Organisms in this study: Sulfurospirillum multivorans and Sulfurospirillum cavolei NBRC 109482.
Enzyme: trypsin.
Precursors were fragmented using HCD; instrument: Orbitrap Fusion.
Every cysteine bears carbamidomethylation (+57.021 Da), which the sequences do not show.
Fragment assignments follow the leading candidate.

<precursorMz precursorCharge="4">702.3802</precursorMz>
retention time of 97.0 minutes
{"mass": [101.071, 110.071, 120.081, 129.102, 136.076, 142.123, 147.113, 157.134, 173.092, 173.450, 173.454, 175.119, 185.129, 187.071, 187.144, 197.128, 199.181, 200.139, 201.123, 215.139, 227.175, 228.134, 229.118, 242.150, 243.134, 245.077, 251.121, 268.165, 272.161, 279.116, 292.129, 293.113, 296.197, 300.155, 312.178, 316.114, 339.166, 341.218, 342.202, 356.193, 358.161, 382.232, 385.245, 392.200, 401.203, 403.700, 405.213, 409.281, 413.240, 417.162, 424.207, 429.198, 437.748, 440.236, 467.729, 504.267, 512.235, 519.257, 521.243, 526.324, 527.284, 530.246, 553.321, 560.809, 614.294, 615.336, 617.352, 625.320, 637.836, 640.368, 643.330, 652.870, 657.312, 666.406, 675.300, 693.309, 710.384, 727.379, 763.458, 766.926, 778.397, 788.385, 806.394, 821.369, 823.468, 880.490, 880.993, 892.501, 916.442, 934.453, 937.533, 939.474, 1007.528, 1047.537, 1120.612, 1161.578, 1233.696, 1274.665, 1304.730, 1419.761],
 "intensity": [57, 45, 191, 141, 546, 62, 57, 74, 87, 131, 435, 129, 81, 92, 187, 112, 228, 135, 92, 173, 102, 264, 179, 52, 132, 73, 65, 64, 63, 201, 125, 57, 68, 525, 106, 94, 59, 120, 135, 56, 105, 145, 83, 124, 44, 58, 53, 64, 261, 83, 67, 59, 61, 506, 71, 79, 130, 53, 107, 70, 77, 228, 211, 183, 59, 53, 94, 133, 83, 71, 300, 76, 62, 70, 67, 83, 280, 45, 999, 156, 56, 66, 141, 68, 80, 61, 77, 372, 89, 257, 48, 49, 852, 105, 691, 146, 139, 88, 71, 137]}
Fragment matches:
y1+	175.119
y2+	312.178
y4+	440.236
y5+	553.321
y6+	666.406
y7+	763.458
y7++	382.232
y8+	892.501
y9+	1007.528
y9++	504.267
y10+	1120.612
y10++	560.809
y11+	1233.696
y11++	617.352
y12+	1304.730
y12++	652.870
y13+	1419.761
y13++	710.384
y14++	766.926
y15++	823.468
y16++	880.490
b2+	215.139
b5+	530.246
b6+	643.330
b7+	806.394
b8+	934.453
b9+	1047.537
b10+	1161.578
b11+	1274.665
y8-H2O++	437.748
b2-H2O+	197.128
b3-H2O+	268.165
b5-H2O+	512.235
b6-H2O+	625.320
b7-H2O+	788.385
b8-H2O+	916.442
a2+	187.144
a6+	615.336
a7+	778.397
int(AI-CO)	157.134
int(TA)	173.092
int(AI)	185.129
int(DA)	187.071
int(LI-CO)	199.181
int(LN-CO)	200.139
int(DL-CO)	201.123
int(LI)	227.175
int(LN)	228.134
int(DL)	229.118
int(QL)	242.150
int(ED)	245.077
int(YQ)	292.129
int(IDA)	300.155
int(AED)	316.114
int(LNL)	341.218
int(LID)	342.202
int(QLN)	356.193
int(EDL)	358.161
int(LYQ)	405.213
int(LIDA)	413.240
int(TAED)	417.162
int(AEDL)	429.198
int(YQLN)	519.257
immonium Q	101.071
immonium H	110.071
immonium Y	136.076
y16++ isotope	880.993
ID: ITAEDLYQLNLIDAIIDEPLIGAHR (99%)
Calculated mass: 2805.4913 Da
Error: +0.2 ppm
From protein: Acetyl-coenzyme A carboxylase carboxyl transferase subunit alpha (accA, A0AA86E0I0)
Residues: 243-267
Measured neutral mass: 2805.492 Da